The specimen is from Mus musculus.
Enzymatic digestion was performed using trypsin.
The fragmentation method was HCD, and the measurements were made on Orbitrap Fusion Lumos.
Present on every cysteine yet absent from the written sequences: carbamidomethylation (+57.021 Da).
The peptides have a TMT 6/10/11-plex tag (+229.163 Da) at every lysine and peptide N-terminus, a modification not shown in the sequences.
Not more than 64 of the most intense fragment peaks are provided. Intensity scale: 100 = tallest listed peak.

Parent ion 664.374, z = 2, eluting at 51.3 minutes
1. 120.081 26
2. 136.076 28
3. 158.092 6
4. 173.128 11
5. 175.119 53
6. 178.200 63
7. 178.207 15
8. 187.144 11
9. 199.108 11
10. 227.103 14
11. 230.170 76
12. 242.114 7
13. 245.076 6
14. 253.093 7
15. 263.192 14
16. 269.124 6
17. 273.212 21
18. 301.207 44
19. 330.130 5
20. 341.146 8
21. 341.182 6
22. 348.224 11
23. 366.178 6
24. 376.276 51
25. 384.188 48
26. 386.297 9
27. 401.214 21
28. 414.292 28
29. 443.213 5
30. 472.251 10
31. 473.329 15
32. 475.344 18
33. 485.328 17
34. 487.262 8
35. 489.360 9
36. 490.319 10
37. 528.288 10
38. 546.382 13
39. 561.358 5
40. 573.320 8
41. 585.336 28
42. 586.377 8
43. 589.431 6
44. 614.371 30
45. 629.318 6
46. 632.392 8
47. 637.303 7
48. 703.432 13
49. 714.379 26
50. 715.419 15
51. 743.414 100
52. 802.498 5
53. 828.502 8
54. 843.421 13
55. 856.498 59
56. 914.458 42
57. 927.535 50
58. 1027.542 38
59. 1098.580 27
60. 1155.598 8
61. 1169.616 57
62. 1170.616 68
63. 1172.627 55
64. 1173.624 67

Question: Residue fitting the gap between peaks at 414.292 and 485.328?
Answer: The peaks are 71.036 apart, matching alanine (A) with residue mass 71.037.

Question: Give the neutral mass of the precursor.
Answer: 1326.733 Da, i.e. (m/z − 1.00728) × 2.

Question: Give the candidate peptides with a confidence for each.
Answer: AIAEELAPER (very strong)

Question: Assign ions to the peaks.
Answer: 158.092 [y1-NH3], 175.119 [y1], 199.108 [internal PE-CO], 227.103 [internal PE], 230.170 [tag ion], 273.212 [a1], 301.207 [b1], 330.130 [internal AEE], 384.188 [y3-NH3], 386.297 [a2], 401.214 [y3], 414.292 [b2], 443.213 [internal IAEE], 472.251 [y4], 485.328 [b3], 585.336 [y5], 586.377 [a4], 614.371 [b4], 714.379 [y6], 715.419 [a5], 743.414 [b5], 828.502 [a6], 843.421 [y7], 856.498 [b6], 914.458 [y8], 927.535 [b7], 1027.542 [y9]